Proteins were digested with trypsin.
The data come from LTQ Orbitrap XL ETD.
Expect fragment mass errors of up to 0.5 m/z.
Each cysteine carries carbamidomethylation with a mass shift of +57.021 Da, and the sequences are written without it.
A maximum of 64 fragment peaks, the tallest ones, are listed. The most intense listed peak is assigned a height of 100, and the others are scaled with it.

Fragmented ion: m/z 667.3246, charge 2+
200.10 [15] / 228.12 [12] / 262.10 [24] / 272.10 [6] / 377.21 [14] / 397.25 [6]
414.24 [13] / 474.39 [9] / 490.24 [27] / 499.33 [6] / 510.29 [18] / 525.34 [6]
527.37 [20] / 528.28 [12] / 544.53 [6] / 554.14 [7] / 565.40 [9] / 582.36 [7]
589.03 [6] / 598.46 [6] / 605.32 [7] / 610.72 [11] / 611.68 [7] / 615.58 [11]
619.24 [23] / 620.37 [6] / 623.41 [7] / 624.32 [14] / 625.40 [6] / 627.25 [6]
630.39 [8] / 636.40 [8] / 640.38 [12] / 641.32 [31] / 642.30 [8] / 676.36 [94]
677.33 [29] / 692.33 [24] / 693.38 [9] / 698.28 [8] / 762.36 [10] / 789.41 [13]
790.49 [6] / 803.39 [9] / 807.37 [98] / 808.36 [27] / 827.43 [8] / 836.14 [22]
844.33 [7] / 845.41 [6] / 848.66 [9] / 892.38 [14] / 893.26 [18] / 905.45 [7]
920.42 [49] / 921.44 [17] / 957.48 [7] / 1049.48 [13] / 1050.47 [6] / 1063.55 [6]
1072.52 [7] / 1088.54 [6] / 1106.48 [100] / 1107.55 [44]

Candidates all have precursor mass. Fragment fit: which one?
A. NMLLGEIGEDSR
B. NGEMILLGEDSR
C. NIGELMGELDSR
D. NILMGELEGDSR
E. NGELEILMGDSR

Option: C; peptide: NIGELMGELDSR. Ion types: b and y; matched: 8 for A, 7 for B, 18 for C, 9 for D and 8 for E.

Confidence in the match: 0.99
Explained peaks: 262.10 -> y2; 377.21 -> y3; 490.24 -> y4; 619.24 -> y5; 676.36 -> y6; 807.37 -> y7; 920.42 -> y8; 1049.48 -> y9; 525.34 -> y9++; 1106.48 -> y10; 228.12 -> b2; 414.24 -> b4; 527.37 -> b5; 844.33 -> b8; 957.48 -> b9; 1072.52 -> b10; 789.41 -> y7-H2O; 1088.54 -> y10-H2O; 397.25 -> b4-NH3; 510.29 -> b5-NH3; 640.38 -> b6-H2O; 641.32 -> b6-NH3; 698.28 -> b7-NH3; 827.43 -> b8-NH3; 200.10 -> a2; 499.33 -> a5; 620.37 -> y5 M+1; 642.30 -> b6-NH3 M+1; 677.33 -> y6 M+1; 790.49 -> y7-H2O M+1; 808.36 -> y7 M+1; 921.44 -> y8 M+1; 1050.47 -> y9 M+1; 1107.55 -> y10 M+1